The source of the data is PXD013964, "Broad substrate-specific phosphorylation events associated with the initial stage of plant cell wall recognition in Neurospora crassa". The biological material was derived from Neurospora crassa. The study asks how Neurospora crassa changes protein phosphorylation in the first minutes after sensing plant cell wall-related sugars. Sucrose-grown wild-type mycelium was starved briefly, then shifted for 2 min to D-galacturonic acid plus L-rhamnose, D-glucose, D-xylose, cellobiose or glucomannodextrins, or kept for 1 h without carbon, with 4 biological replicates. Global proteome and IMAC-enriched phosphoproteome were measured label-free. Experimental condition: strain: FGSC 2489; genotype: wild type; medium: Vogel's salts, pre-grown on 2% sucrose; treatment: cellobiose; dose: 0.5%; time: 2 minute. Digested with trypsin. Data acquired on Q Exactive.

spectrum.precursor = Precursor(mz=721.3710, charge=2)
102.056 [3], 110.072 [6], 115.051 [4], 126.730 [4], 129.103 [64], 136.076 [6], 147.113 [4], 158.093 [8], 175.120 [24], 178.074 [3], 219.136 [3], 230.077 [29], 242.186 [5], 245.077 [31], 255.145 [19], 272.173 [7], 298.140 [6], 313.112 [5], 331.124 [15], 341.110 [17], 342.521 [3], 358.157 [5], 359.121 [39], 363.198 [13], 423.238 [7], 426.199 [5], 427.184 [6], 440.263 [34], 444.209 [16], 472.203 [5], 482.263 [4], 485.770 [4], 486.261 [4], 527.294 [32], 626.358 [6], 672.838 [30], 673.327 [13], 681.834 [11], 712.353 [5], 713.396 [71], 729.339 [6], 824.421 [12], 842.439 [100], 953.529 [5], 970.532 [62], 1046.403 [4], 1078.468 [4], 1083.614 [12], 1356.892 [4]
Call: GGDELKESVSPAPR
Confidence: 99%
Formula: C60H100N18O23
Precursor mass error: +4.6 ppm
Bond coverage: 11 of 13
From protein: Dynein light chain (NCU02610, V5IRH6)
Residues: 2-15
Organism: Neurospora crassa
Residues the ladder does not order: P11-A12
Identified fragments: {"102.056": "imm E", "115.051": "b2", "158.093": "y1-NH3", "175.120": "y1", "230.077": "b3", "242.186": "int. LK", "245.077": "int. DE", "255.145": "y2-NH3", "272.173": "y2", "331.124": "a4", "341.110": "b4-H2O", "359.121": "b4", "423.238": "y4-NH3", "440.263": "y4", "444.209": "a5", "472.203": "b5", "485.770": "y9^2+", "527.294": "y5", "626.358": "y6", "712.353": "parent-H2O^2+", "713.396": "y7", "729.339": "b7", "824.421": "y8-H2O", "842.439": "y8", "970.532": "y9", "1083.614": "y10"}